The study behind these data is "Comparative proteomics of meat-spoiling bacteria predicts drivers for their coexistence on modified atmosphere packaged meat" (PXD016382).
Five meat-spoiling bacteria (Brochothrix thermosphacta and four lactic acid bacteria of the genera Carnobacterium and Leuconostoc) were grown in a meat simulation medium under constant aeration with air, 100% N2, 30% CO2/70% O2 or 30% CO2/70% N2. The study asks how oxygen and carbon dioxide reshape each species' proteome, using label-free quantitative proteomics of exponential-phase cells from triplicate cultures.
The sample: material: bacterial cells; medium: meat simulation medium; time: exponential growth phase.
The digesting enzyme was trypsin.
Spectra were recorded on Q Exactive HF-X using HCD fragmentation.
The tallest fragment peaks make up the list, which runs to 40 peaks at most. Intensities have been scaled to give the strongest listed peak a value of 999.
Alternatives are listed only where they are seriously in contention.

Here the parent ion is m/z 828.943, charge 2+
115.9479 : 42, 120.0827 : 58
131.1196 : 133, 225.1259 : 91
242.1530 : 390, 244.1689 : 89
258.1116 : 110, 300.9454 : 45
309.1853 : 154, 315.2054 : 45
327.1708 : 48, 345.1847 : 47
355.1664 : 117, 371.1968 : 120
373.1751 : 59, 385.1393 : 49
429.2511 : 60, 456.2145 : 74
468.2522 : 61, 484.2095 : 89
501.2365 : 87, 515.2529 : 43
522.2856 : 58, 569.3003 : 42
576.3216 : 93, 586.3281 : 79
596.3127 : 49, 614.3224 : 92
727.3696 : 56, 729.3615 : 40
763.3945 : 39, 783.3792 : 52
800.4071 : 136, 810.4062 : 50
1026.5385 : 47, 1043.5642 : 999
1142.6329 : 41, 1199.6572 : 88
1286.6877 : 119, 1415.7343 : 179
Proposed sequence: IQESGVPEQIFNAPK
Confidence: 0.99
Molecular formula: C74H117N19O24
Matched intensity: 74%
Cleavages seen: 9 of 14
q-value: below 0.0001
Precursor neutral mass: 1655.871 Da
Residues whose order the peaks leave open: I1-Q2, P7-I10, P14-K15
Interpreted peaks: 120.0827 = imm(F), 225.1259 = b(2)-NH3+, 242.1530 = b(2)+, 244.1689 = y(2)+, 258.1116 = int. QE, 315.2054 = y(3)+, 355.1664 = int. PEQ, 371.1968 = b(3)+, 373.1751 = int. ESGV, 429.2511 = y(4)+, 468.2522 = int. PEQI, 515.2529 = b(5)+, 522.2856 = y(9)++, 576.3216 = y(5)+, 586.3281 = a(6)+, 596.3127 = b(6)-H2O+, 614.3224 = b(6)+, 729.3615 = int. PEQIFN, 763.3945 = y(14)-H2O++, 1026.5385 = y(9)-NH3+, 1043.5642 = y(9)+, 1142.6329 = y(10)+, 1199.6572 = y(11)+, 1286.6877 = y(12)+, 1415.7343 = y(13)+